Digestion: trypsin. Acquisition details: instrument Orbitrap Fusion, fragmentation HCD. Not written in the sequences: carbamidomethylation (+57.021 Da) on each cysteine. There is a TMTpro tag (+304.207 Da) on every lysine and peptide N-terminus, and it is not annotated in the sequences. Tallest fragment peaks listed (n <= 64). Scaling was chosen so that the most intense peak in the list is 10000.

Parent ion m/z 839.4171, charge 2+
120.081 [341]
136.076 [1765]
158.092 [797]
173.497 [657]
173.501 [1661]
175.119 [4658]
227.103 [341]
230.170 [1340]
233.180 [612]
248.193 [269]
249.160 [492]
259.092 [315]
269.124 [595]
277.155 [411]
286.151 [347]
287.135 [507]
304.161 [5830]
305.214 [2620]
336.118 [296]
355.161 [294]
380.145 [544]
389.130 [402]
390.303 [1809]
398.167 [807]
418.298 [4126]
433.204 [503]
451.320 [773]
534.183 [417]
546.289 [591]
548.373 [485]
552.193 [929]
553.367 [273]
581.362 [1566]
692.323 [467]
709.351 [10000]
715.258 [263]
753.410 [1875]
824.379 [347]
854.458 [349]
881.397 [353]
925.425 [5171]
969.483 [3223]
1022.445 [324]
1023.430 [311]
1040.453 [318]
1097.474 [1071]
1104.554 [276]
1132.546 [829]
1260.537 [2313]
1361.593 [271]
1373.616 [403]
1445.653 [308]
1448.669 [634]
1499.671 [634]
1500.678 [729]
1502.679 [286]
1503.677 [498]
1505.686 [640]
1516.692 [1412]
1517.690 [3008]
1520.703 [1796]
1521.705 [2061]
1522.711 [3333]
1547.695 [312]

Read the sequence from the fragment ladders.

The precursor, m/z 839.4171 with charge state 2+, has neutral mass 1676.820 Da.

y series, read from the C-terminus, starting from water plus a proton (19.018):
y1 175.119: +156.101 = R
y2 304.161: +129.042 = E
y3 433.204: +129.043 = E
y4 546.289: +113.085 = L/I
y5 709.351: +163.062 = Y
y6 824.379: +115.028 = D
y7 925.425: +101.046 = T
y8 1040.453: +115.028 = D
y9 1097.474: +57.021 = G
y10 1260.537: +163.063 = Y
From the last y ion to the intact peptide (MH+): 417.29 = L/I with the terminal +304.21

b series (read from the N-terminus; start 1.007, a proton):
b1 418.298: +417.291 = L/I with the terminal +304.21
b2 581.362: +163.064 = Y
b4 753.410: +172.048 = a gap, perhaps D + G
b5 854.458: +101.048 = T
b6 969.483: +115.025 = D
b7 1132.546: +163.063 = Y

Matched peptide: LYGDTDYLEER. Calculated mass: 1676.822 Da. Caveat: nothing in these steps tells L from I.

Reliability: almost certain, 99%
Assigned peaks: 175.119 [y1]; 304.161 [y2]; 433.204 [y3]; 546.289 [y4]; 709.351 [y5]; 824.379 [y6]; 925.425 [y7]; 1040.453 [y8]; 1097.474 [y9]; 1260.537 [y10]; 418.298 [b1]; 581.362 [b2]; 753.410 [b4]; 854.458 [b5]; 969.483 [b6]; 1132.546 [b7]; 158.092 [y1-NH3]; 286.151 [y2-H2O]; 287.135 [y2-NH3]; 692.323 [y5-NH3]; 1022.445 [y8-H2O]; 1023.430 [y8-NH3]; 390.303 [a1]; 553.367 [a2]; 1104.554 [a7]; 249.160 [internal YL-CO]; 259.092 [internal EE]; 277.155 [internal YL]; 336.118 [internal YGD]; 380.145 [internal TDY]; 389.130 [internal GDTD]; 136.076 [immonium Y]; 305.214 [tag ion]